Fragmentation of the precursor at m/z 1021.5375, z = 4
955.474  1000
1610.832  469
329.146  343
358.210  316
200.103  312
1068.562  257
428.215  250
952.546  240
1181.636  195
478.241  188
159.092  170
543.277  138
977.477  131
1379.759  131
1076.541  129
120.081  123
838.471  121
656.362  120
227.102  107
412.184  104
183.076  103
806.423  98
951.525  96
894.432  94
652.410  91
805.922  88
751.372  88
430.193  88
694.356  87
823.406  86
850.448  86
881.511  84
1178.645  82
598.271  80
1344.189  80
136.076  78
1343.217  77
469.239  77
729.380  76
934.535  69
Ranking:
1. AQEVPLSLLQTQAPEPLWAEATVPSSSAILPELEEPGGK [90%]
PTMs: none
Monoisotopic mass: 4082.1100 Da
Precursor error: +2.7 ppm
Matched intensity: 74%
Measured neutral mass: 4082.121 Da
Order not shown by the fragments: A1-Q2, P5-L8, L9-A13, P14-V23, P24-A28, P31-E32, L33-E35, P36-K39
Ions assigned: 159.092 -> Imm-W; 183.076 -> b2-NH3; 200.103 -> b2; 227.102 -> int. PE; 329.146 -> b3; 358.210 -> y4; 428.215 -> b4; 430.193 -> int. PSSSA; 469.239 -> y5-H2O; 478.241 -> y9²⁺; 543.277 -> int. PSSSAI; 598.271 -> int. PELEE; 694.356 -> int. PEPLWA; 729.380 -> y7; 805.922 -> y16²⁺; 806.423 -> y16²⁺ iso1; 838.471 -> b8; 934.535 -> b9-NH3; 955.474 -> y9; 1068.562 -> y10; 1181.636 -> y11; 1344.189 -> y26-NH3²⁺; 1379.759 -> b13; 1610.832 -> y16

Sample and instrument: Sample conditions: strain: H9c2. The digesting enzyme was trypsin. Method used for fragmentation: HCD.